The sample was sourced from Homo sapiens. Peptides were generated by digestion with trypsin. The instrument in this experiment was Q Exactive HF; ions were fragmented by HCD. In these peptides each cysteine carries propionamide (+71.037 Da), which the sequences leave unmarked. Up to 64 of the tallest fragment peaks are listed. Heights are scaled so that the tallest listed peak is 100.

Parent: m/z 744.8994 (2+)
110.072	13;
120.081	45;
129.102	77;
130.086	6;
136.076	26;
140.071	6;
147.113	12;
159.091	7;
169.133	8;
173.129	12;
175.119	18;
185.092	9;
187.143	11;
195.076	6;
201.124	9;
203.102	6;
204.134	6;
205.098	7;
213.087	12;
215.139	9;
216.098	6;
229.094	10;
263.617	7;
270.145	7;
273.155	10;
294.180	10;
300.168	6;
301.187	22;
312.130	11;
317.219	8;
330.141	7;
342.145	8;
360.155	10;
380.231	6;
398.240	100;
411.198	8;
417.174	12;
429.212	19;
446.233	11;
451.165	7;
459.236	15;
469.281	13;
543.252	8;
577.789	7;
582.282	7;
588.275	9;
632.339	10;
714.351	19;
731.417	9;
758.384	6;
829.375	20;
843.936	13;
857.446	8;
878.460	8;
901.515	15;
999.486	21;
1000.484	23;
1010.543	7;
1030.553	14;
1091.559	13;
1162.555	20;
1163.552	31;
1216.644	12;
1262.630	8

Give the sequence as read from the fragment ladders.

From precursor m/z 744.8994 and charge 2+, the neutral mass comes to 1487.784 Da.

y ladder, starting at 19.018 for water plus a proton, read from the C-terminus:
y1 147.113: +128.095 = K
y2 204.134: +57.021 = G
y3 301.187: +97.053 = P
y4 398.240: +97.053 = P
y5 469.281: +71.041 = A
y6 632.339: +163.058 = Y
y7 731.417: +99.078 = V
y9 901.515: +170.098 = perhaps A + V, or G + L/I (order unknown)
y10 1030.553: +129.038 = E
y11 1216.644: +186.091 = W
What remains between the final y ion and the whole peptide (MH+)? 272.15 = residues not identified by this step

b series, read from the N-terminus, starting from a proton (1.007):
b? 273.155: +272.148 = residues not identified by this step
b? 459.236: +186.081 = W
b? 588.275: +129.039 = E
b? 758.384: +170.109 = perhaps A + V, or G + L/I (order unknown)
b? 857.446: +99.062 = V
b? 1091.559: +234.113 = perhaps A + Y, or F + S, or H + P (order unknown)

These singly charged ions give only part of the sequence: <272.148>WE<170.109>VYAPPGK.

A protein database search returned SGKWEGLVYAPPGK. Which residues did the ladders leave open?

Gap 272.148 -> SGK (272.148)
Gap 170.109 -> GL (170.106)
Peptide mass: 1487.777 Da (calculated).

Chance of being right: 99%
Annotation:
129.102: y1-H2O
130.086: y1-NH3
136.076: imm. Y
147.113: y1
159.091: imm. W
204.134: y2
273.155: b3
301.187: y3
380.231: y4-H2O
398.240: y4
429.212: int(YAPP)
459.236: b4
469.281: y5
588.275: b5
632.339: y6
731.417: y7
758.384: b7
857.446: b8
901.515: y9
1030.553: y10
1091.559: b10
1216.644: y11